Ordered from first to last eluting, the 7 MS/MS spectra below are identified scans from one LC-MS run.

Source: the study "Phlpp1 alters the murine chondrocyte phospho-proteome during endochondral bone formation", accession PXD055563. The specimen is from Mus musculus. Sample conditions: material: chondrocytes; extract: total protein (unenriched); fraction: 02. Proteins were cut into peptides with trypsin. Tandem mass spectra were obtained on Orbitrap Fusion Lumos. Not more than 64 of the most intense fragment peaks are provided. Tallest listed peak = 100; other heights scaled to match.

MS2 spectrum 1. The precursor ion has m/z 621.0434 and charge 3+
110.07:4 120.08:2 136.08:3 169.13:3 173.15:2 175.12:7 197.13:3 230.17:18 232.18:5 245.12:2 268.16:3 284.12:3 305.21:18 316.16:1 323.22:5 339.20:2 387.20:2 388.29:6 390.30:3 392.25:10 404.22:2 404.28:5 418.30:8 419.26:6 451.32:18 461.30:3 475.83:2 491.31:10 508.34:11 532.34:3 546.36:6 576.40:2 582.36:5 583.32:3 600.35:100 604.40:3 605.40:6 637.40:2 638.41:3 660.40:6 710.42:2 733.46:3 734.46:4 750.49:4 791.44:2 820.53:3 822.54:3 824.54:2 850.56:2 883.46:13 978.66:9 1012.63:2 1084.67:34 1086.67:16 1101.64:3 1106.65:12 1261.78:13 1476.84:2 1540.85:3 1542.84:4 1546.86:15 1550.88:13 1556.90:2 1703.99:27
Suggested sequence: (tmtpro)-LQK(tmtpro)PADPVAASR, very high
Modified residues: a TMTpro tag on the N-terminus and a TMTpro tag on K3 | Intensity explained: 39% | Residues the ladder does not order: P4-D6, P7-V8, A9-S11
Assignments:
110.07 4 unassigned
120.08 2 unassigned
136.08 3 unassigned
169.13 3 unassigned
173.15 2 unassigned
175.12 7 y_1
197.13 3 unassigned
230.17 18 unassigned
232.18 5 unassigned
245.12 2 y_2-NH3
268.16 3 int(PVA)
284.12 3 int(PAD)
305.21 18 cleaved tag
316.16 1 y_3-NH3
323.22 5 unassigned
339.20 2 int(PVAA)
387.20 2 y_4-NH3
388.29 6 unassigned
390.30 3 a_1
392.25 10 unassigned
404.22 2 y_4
404.28 5 unassigned
418.30 8 b_1
419.26 6 unassigned
451.32 18 unassigned
461.30 3 unassigned
475.83 2 unassigned
491.31 10 unassigned
508.34 11 unassigned
532.34 3 unassigned
546.36 6 b_2
576.40 2 unassigned
582.36 5 unassigned
583.32 3 y_6-NH3
600.35 100 y_6
604.40 3 unassigned
605.40 6 unassigned
637.40 2 unassigned
638.41 3 unassigned
660.40 6 unassigned
710.42 2 unassigned
733.46 3 unassigned
734.46 4 unassigned
750.49 4 unassigned
791.44 2 unassigned
820.53 3 unassigned
822.54 3 unassigned
824.54 2 unassigned
850.56 2 unassigned
883.46 13 y_9
978.66 9 b_3
1012.63 2 unassigned
1084.67 34 unassigned
1086.67 16 unassigned
1101.64 3 unassigned
1106.65 12 unassigned
1261.78 13 b_6
1476.84 2 unassigned
1540.85 3 unassigned
1542.84 4 unassigned
1546.86 15 unassigned
1550.88 13 unassigned
1556.90 2 unassigned
1703.99 27 unassigned

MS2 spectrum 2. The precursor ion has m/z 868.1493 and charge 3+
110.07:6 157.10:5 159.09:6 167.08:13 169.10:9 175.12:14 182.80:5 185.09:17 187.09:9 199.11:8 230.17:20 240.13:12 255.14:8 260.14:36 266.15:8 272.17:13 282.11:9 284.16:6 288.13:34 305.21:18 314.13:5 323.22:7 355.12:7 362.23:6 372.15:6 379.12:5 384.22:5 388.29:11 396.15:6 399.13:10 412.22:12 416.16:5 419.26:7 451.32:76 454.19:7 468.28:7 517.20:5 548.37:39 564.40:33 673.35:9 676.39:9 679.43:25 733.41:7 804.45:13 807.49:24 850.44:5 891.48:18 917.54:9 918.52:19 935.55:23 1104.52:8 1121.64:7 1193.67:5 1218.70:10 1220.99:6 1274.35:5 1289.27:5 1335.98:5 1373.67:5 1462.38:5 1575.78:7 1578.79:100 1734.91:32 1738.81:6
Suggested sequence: (tmtpro)-AASAAGASPAATPAAPESGTIPK(tmtpro), high
Modified residues: a TMTpro tag on the N-terminus and a TMTpro tag on K23 | Intensity explained: 20% | Residues the ladder does not order: A1-A5, P9-I21
Assignments:
110.07 6 unassigned
157.10 5 unassigned
159.09 6 unassigned
167.08 13 unassigned
169.10 9 unassigned
175.12 14 unassigned
182.80 5 unassigned
185.09 17 unassigned
187.09 9 unassigned
199.11 8 unassigned
230.17 20 unassigned
240.13 12 unassigned
255.14 8 unassigned
260.14 36 unassigned
266.15 8 unassigned
272.17 13 unassigned
282.11 9 unassigned
284.16 6 unassigned
288.13 34 unassigned
305.21 18 cleaved tag
314.13 5 unassigned
323.22 7 unassigned
355.12 7 unassigned
362.23 6 unassigned
372.15 6 unassigned
379.12 5 unassigned
384.22 5 unassigned
388.29 11 unassigned
396.15 6 unassigned
399.13 10 unassigned
412.22 12 unassigned
416.16 5 unassigned
419.26 7 unassigned
451.32 76 y_1
454.19 7 unassigned
468.28 7 unassigned
517.20 5 unassigned
548.37 39 y_2
564.40 33 unassigned
673.35 9 unassigned
676.39 9 b_5
679.43 25 unassigned
733.41 7 b_6
804.45 13 b_7
807.49 24 unassigned
850.44 5 unassigned
891.48 18 b_8
917.54 9 unassigned
918.52 19 unassigned
935.55 23 unassigned
1104.52 8 unassigned
1121.64 7 unassigned
1193.67 5 unassigned
1218.70 10 unassigned
1220.99 6 unassigned
1274.35 5 unassigned
1289.27 5 unassigned
1335.98 5 unassigned
1373.67 5 unassigned
1462.38 5 unassigned
1575.78 7 unassigned
1578.79 100 unassigned
1734.91 32 unassigned
1738.81 6 unassigned

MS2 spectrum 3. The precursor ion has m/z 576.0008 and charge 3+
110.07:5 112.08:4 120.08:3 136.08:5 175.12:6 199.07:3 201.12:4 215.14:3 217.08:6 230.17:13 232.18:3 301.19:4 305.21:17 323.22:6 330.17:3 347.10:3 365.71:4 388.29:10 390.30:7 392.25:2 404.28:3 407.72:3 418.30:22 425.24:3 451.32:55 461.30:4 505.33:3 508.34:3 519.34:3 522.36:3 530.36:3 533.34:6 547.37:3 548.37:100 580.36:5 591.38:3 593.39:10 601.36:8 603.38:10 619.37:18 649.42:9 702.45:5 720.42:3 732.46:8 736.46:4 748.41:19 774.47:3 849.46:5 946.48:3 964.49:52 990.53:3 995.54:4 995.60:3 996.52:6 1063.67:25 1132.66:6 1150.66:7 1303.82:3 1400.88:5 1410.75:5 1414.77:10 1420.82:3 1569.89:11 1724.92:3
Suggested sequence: (tmtpro)-LNSETDITPK(tmtpro), very high
Modified residues: a TMTpro tag on the N-terminus and a TMTpro tag on K10 | Intensity explained: 58% | Residues the ladder does not order: N2-S3
Assignments:
110.07 5 unassigned
112.08 4 unassigned
120.08 3 unassigned
136.08 5 unassigned
175.12 6 unassigned
199.07 3 int(SE-H2O)
201.12 4 unassigned
215.14 3 int(IT)
217.08 6 int(SE)
230.17 13 unassigned
232.18 3 unassigned
301.19 4 unassigned
305.21 17 cleaved tag
323.22 6 unassigned
330.17 3 int(TDI)
347.10 3 unassigned
365.71 4 unassigned
388.29 10 unassigned
390.30 7 a_1
392.25 2 unassigned
404.28 3 unassigned
407.72 3 unassigned
418.30 22 b_1
425.24 3 unassigned
451.32 55 y_1
461.30 4 unassigned
505.33 3 unassigned
508.34 3 unassigned
519.34 3 unassigned
522.36 3 unassigned
530.36 3 y_2-H2O
533.34 6 unassigned
547.37 3 unassigned
548.37 100 y_2
580.36 5 unassigned
591.38 3 a_3
593.39 10 unassigned
601.36 8 b_3-H2O
603.38 10 unassigned
619.37 18 b_3
649.42 9 y_3
702.45 5 unassigned
720.42 3 a_4
732.46 8 unassigned
736.46 4 unassigned
748.41 19 b_4
774.47 3 unassigned
849.46 5 b_5
946.48 3 b_6-H2O
964.49 52 b_6
990.53 3 unassigned
995.54 4 unassigned
995.60 3 unassigned
996.52 6 unassigned
1063.67 25 unassigned
1132.66 6 unassigned
1150.66 7 unassigned
1303.82 3 unassigned
1400.88 5 unassigned
1410.75 5 unassigned
1414.77 10 unassigned
1420.82 3 unassigned
1569.89 11 unassigned
1724.92 3 unassigned

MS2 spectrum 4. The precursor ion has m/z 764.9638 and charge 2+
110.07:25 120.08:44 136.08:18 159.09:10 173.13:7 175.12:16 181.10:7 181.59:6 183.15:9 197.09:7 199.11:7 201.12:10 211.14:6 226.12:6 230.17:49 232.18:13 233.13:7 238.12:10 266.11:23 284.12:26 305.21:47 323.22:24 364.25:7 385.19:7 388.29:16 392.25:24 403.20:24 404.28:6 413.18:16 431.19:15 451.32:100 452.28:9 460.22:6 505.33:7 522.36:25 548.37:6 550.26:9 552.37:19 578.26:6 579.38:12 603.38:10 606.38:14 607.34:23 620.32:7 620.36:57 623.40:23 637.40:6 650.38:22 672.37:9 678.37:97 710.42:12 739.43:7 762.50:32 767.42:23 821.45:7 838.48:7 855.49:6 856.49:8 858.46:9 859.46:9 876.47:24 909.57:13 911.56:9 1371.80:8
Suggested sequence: (tmtpro)-SIDFPLTK(tmtpro), very high
Modified residues: a TMTpro tag on the N-terminus and a TMTpro tag on K8 | Intensity explained: 34% | Residues the ladder does not order: P5-L6
Assignments:
110.07 25 unassigned
120.08 44 imm F
136.08 18 unassigned
159.09 10 unassigned
173.13 7 unassigned
175.12 16 unassigned
181.10 7 unassigned
181.59 6 unassigned
183.15 9 unassigned
197.09 7 unassigned
199.11 7 unassigned
201.12 10 unassigned
211.14 6 unassigned
226.12 6 unassigned
230.17 49 unassigned
232.18 13 unassigned
233.13 7 unassigned
238.12 10 unassigned
266.11 23 unassigned
284.12 26 unassigned
305.21 47 cleaved tag
323.22 24 unassigned
364.25 7 a_1
385.19 7 unassigned
388.29 16 unassigned
392.25 24 b_1
403.20 24 unassigned
404.28 6 unassigned
413.18 16 unassigned
431.19 15 unassigned
451.32 100 y_1
452.28 9 unassigned
460.22 6 unassigned
505.33 7 b_2
522.36 25 unassigned
548.37 6 unassigned
550.26 9 unassigned
552.37 19 y_2
578.26 6 unassigned
579.38 12 unassigned
603.38 10 unassigned
606.38 14 unassigned
607.34 23 unassigned
620.32 7 unassigned
620.36 57 b_3
623.40 23 unassigned
637.40 6 unassigned
650.38 22 unassigned
672.37 9 unassigned
678.37 97 unassigned
710.42 12 unassigned
739.43 7 a_4
762.50 32 y_4
767.42 23 b_4
821.45 7 unassigned
838.48 7 unassigned
855.49 6 unassigned
856.49 8 unassigned
858.46 9 unassigned
859.46 9 unassigned
876.47 24 unassigned
909.57 13 y_5
911.56 9 unassigned
1371.80 8 unassigned

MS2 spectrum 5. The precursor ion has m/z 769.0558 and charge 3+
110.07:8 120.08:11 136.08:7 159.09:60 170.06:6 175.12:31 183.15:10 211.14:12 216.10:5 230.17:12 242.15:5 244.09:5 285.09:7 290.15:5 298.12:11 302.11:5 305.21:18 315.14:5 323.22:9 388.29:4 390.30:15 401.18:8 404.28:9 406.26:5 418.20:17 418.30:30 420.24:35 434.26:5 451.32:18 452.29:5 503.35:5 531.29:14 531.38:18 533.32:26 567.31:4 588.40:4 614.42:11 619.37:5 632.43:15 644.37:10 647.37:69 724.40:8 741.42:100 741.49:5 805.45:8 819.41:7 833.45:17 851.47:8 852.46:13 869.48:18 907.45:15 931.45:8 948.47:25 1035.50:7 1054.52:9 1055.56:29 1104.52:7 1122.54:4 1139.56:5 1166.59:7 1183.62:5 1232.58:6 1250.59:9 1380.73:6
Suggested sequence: (tmtpro)-DINWDSSQWQPLIQDR, very high
Modified residues: a TMTpro tag on the N-terminus | Intensity explained: 71% | Residues the ladder does not order: none
Assignments:
110.07 8 unassigned
120.08 11 unassigned
136.08 7 unassigned
159.09 60 imm W
170.06 6 unassigned
175.12 31 y_1
183.15 10 int(PL-CO)
211.14 12 int(PL)
216.10 5 int(SQ)
230.17 12 unassigned
242.15 5 int(IQ)
244.09 5 int(QD)
285.09 7 unassigned
290.15 5 y_2
298.12 11 unassigned
302.11 5 int(WD)
305.21 18 cleaved tag
315.14 5 int(QW)
323.22 9 unassigned
388.29 4 unassigned
390.30 15 unassigned
401.18 8 y_3-NH3
404.28 9 unassigned
406.26 5 unassigned
418.20 17 y_3
418.30 30 unassigned
420.24 35 b_1
434.26 5 unassigned
451.32 18 unassigned
452.29 5 int(QPLI)
503.35 5 unassigned
531.29 14 y_4
531.38 18 unassigned
533.32 26 b_2
567.31 4 int(PLIQD)
588.40 4 unassigned
614.42 11 unassigned
619.37 5 a_3
632.43 15 unassigned
644.37 10 y_5
647.37 69 b_3
724.40 8 y_6-NH3
741.42 100 y_6
741.49 5 unassigned
805.45 8 a_4
819.41 7 unassigned
833.45 17 b_4
851.47 8 y_7-H2O
852.46 13 y_7-NH3
869.48 18 y_7
907.45 15 unassigned
931.45 8 b_5-NH3
948.47 25 b_5
1035.50 7 b_6
1054.52 9 unassigned
1055.56 29 y_8
1104.52 7 b_7-H2O
1122.54 4 b_7
1139.56 5 unassigned
1166.59 7 y_9-NH3
1183.62 5 y_9
1232.58 6 b_8-H2O
1250.59 9 b_8
1380.73 6 unassigned

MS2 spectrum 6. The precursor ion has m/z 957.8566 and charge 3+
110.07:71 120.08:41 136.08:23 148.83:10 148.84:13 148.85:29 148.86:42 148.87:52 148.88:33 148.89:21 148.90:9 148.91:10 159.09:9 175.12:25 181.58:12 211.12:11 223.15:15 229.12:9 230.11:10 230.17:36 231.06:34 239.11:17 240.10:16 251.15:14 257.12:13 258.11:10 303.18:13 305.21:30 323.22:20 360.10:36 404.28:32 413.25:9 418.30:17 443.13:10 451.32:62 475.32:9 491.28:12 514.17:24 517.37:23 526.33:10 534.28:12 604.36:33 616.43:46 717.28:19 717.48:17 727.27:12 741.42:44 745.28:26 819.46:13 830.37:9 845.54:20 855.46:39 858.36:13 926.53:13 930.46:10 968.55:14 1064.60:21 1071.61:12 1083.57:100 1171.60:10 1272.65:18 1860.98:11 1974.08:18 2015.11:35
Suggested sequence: (tmtpro)-VLVTQQQVAQAETQLQELQEQR, high
Modified residues: a TMTpro tag on the N-terminus | Intensity explained: 17% | Residues the ladder does not order: Q6-E12, Q14-L15, Q16-E20
Assignments:
110.07 71 unassigned
120.08 41 unassigned
136.08 23 unassigned
148.83 10 unassigned
148.84 13 unassigned
148.85 29 unassigned
148.86 42 unassigned
148.87 52 unassigned
148.88 33 unassigned
148.89 21 unassigned
148.90 9 unassigned
148.91 10 unassigned
159.09 9 unassigned
175.12 25 y_1
181.58 12 unassigned
211.12 11 unassigned
223.15 15 unassigned
229.12 9 unassigned
230.11 10 unassigned
230.17 36 unassigned
231.06 34 unassigned
239.11 17 unassigned
240.10 16 unassigned
251.15 14 unassigned
257.12 13 unassigned
258.11 10 unassigned
303.18 13 y_2
305.21 30 cleaved tag
323.22 20 unassigned
360.10 36 unassigned
404.28 32 b_1
413.25 9 unassigned
418.30 17 unassigned
443.13 10 unassigned
451.32 62 unassigned
475.32 9 unassigned
491.28 12 unassigned
514.17 24 unassigned
517.37 23 b_2
526.33 10 unassigned
534.28 12 unassigned
604.36 33 unassigned
616.43 46 b_3
717.28 19 unassigned
717.48 17 b_4
727.27 12 unassigned
741.42 44 unassigned
745.28 26 unassigned
819.46 13 unassigned
830.37 9 unassigned
845.54 20 b_5
855.46 39 unassigned
858.36 13 unassigned
926.53 13 unassigned
930.46 10 y_7
968.55 14 unassigned
1064.60 21 unassigned
1071.61 12 unassigned
1083.57 100 unassigned
1171.60 10 y_9
1272.65 18 y_10
1860.98 11 unassigned
1974.08 18 unassigned
2015.11 35 unassigned

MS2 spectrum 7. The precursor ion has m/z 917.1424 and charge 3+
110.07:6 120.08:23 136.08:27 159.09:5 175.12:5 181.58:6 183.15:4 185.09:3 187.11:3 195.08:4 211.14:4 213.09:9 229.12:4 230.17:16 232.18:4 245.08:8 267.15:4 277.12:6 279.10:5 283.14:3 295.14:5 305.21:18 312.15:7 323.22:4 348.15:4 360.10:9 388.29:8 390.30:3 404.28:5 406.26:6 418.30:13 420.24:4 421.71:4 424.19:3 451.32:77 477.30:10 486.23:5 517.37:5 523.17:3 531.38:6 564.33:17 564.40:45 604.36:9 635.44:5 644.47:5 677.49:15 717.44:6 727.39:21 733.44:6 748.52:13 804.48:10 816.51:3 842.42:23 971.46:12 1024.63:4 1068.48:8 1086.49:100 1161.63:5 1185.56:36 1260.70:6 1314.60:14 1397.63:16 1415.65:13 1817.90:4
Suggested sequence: (tmtpro)-TASYDEDVETYFFEALLK(tmtpro), very high
Modified residues: a TMTpro tag on the N-terminus and a TMTpro tag on K18 | Intensity explained: 74% | Residues the ladder does not order: Y11-F12, F13-E14
Assignments:
110.07 6 unassigned
120.08 23 imm F
136.08 27 imm Y
159.09 5 unassigned
175.12 5 unassigned
181.58 6 unassigned
183.15 4 unassigned
185.09 3 unassigned
187.11 3 unassigned
195.08 4 unassigned
211.14 4 unassigned
213.09 9 unassigned
229.12 4 int(VE)
230.17 16 unassigned
232.18 4 unassigned
245.08 8 int(DE)
267.15 4 int(FF-CO)
277.12 6 int(FE)
279.10 5 int(YD)
283.14 3 unassigned
295.14 5 int(FF)
305.21 18 cleaved tag
312.15 7 unassigned
323.22 4 unassigned
348.15 4 int(FEA)
360.10 9 int(DED)
388.29 8 unassigned
390.30 3 unassigned
404.28 5 unassigned
406.26 6 b_1
418.30 13 unassigned
420.24 4 unassigned
421.71 4 unassigned
424.19 3 int(FFE)
451.32 77 y_1
477.30 10 b_2
486.23 5 unassigned
517.37 5 unassigned
523.17 3 int(YDED)
531.38 6 unassigned
564.33 17 b_3
564.40 45 y_2
604.36 9 unassigned
635.44 5 unassigned
644.47 5 unassigned
677.49 15 y_3
717.44 6 unassigned
727.39 21 b_4
733.44 6 unassigned
748.52 13 y_4
804.48 10 unassigned
816.51 3 unassigned
842.42 23 b_5
971.46 12 b_6
1024.63 4 y_6
1068.48 8 b_7-H2O
1086.49 100 b_7
1161.63 5 unassigned
1185.56 36 b_8
1260.70 6 unassigned
1314.60 14 b_9
1397.63 16 b_10-H2O
1415.65 13 b_10
1817.90 4 unassigned